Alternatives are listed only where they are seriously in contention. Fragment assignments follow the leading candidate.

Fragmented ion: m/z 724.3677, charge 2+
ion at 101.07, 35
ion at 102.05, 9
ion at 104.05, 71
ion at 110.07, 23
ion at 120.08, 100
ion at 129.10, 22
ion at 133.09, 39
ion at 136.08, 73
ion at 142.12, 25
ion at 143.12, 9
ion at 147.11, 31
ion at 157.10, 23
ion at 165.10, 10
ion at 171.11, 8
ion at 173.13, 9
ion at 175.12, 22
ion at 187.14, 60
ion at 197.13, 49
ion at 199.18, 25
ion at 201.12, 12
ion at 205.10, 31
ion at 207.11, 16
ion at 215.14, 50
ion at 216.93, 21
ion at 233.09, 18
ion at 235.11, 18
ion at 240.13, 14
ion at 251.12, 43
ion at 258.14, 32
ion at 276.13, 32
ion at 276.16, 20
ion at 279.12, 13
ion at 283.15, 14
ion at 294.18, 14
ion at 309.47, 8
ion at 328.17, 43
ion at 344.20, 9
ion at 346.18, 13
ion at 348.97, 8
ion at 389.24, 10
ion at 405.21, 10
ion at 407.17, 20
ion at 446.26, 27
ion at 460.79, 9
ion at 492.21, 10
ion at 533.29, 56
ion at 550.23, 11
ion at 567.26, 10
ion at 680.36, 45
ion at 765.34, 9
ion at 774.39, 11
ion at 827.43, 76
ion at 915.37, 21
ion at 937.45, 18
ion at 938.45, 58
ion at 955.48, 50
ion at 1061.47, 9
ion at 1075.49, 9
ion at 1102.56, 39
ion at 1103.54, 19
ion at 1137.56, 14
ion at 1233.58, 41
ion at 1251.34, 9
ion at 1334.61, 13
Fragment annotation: 147.11: y1, 276.16: y2, 389.24: y3, 446.26: y4, 533.29: y5, 680.36: y6, 827.43: y7, 955.48: y8, 1102.56: y9, 1233.58: y10, 1334.61: y11, 215.14: b2, 346.18: b3, 129.10: y1-H2O, 258.14: y2-H2O, 405.21: y7-H2O 2+, 938.45: y8-NH3, 197.13: b2-H2O, 328.17: b3-H2O, 187.14: a2, 143.12: int(GI-CO), 171.11: int(GI), 205.10: int(TM-CO), 207.11: int(FS-CO), 233.09: int(TM), 235.11: int(FS), 251.12: int(MF-CO), 276.13: int(FQ), 279.12: int(MF), 407.17: int(MFQ), 101.07: immonium Q, 102.05: immonium E, 104.05: immonium M, 120.08: immonium F
Match: ITMFQFFSGIEK
Chance of being right: 0.99
Other contenders: none
Modifications: none; Formula: C69H102N14O18S; Monoisotopic mass: 1446.7217 Da; Intensity explained: 70%; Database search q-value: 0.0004; Source protein: Protein FAM98A (Fam98a, Q5FWT1); Protein positions: 162-173; Precursor neutral mass: 1446.721 Da

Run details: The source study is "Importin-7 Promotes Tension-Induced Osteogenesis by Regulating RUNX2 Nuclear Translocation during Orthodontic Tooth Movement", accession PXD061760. Derived from Rattus norvegicus. Digestion was done with trypsin. Data were collected on Q Exactive. Charge deconvolution was applied to those fragments whose charge was readable.